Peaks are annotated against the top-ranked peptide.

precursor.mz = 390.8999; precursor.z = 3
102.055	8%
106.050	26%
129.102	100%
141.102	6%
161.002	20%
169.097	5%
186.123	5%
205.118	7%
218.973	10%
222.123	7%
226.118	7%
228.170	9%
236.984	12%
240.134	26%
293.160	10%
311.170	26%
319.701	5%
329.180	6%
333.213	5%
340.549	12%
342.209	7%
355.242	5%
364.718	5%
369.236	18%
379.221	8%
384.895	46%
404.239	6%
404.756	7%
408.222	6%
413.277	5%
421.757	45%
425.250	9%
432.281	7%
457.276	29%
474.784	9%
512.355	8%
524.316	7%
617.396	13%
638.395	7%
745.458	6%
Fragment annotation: a1 102.06 | y1 106.05 | int. AP-CO 141.10 | int. AP 169.10 | int. GK 186.12 | y2 205.12 | int. PQ 226.12 | int. KV 228.17 | b2-H2O 240.13 | b3-H2O 311.17 | b3 329.18 | y3 333.21 | y7-NH3++ 364.72 | precursor-H2O+++ 384.90 | b4-H2O 408.22 | y8++ 421.76 | int. KAPQ 425.25 | y4 432.28 | y9++ 457.28 | b9-H2O++ 474.78 | b10-H2O++ 524.32 | y6 617.40 | int. PQGKVK 638.40 | y7 745.46
Proposed peptides:
  EKAPQGKVKVS (confidence 99%)
Modifications: none
Elemental formula: C51H91N15O16
Explained intensity: 57%
Species: Homo sapiens
Observed mass: 1169.678 Da
Residues whose order the peaks leave open: E1-K2, G6-K7

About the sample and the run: The specimen is from Homo sapiens. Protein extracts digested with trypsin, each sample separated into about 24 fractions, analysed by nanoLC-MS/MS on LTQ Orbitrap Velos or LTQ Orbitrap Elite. The method of fragmentation was HCD.